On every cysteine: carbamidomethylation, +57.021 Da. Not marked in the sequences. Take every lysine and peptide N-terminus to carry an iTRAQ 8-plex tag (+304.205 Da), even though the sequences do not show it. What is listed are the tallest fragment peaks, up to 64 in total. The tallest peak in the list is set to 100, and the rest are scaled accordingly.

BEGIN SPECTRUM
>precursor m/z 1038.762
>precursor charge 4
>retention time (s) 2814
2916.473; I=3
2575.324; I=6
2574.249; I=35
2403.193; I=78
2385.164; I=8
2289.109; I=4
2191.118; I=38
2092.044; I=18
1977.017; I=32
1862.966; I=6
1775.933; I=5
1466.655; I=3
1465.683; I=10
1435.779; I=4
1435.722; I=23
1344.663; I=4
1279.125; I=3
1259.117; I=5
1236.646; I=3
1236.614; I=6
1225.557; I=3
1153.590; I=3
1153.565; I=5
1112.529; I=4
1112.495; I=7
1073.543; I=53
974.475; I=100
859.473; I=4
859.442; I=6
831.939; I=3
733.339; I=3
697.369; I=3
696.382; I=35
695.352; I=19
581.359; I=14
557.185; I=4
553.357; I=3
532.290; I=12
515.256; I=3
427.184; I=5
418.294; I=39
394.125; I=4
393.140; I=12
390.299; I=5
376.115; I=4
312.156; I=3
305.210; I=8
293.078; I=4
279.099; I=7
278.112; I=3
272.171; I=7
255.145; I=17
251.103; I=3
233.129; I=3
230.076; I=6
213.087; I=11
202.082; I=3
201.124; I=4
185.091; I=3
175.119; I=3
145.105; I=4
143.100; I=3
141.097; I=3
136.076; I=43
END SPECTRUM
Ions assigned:
175.119 → y1 +R
272.171 → y2 +P
532.290 → y4 +PY
695.352 → y5 +Y
1112.495 → y10
1435.722 → y13 +PIL
831.939 → y15^2 +AR
1775.933 → y16 +L
1862.966 → y17 +S
1977.017 → y18 +N
2092.044 → y19 +D
2191.118 → y20 +V
1153.565 → y21^2 +D
2403.193 → y22 +P
1259.117 → y23^2 +N
2574.249 → y24 +G
418.294 → b1 +I
581.359 → b2 +Y
696.382 → b3 +D
859.442 → b4 +Y
974.475 → b5 +D
1073.543 → b6 +V
1236.614 → b7 +Y
1465.683 → b9 +ND
255.145 → y2-NH3
515.256 → y4-NH3
2289.109 → y21-NH3
2385.164 → y22-H2O
1279.125 → y24-NH3^2
390.299 → a1
553.357 → a2
185.091 → int PD-CO
201.124 → int SL
202.082 → int NS
213.087 → int PD
230.076 → int ND
251.103 → int YD-CO
278.112 → int YN
279.099 → int YD
312.156 → int PDV
393.140 → int YND
394.125 → int DYD
427.184 → int PDVD
557.185 → int YDYD
136.076 → imm(Y)
305.210 → tag ion
First choice: IYDYDVYNDLGNPDVDNSLARPILGGSSEYPYPR (confident)
Bonds covered: 24 of 33
Neutral mass: 4151.019 Da
Order taken from the database: N8-D9, A20-R21, P22-L24, G25-E29, P31-Y32

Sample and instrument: The sample is from Arachis hypogaea. The sample: run type: fraction series; material: shell; extract: high-pH reversed-phase peptide fraction; itraq channels: mixed treatment conditions. The sample was digested using trypsin. Instrument for these spectra: TripleTOF 5600.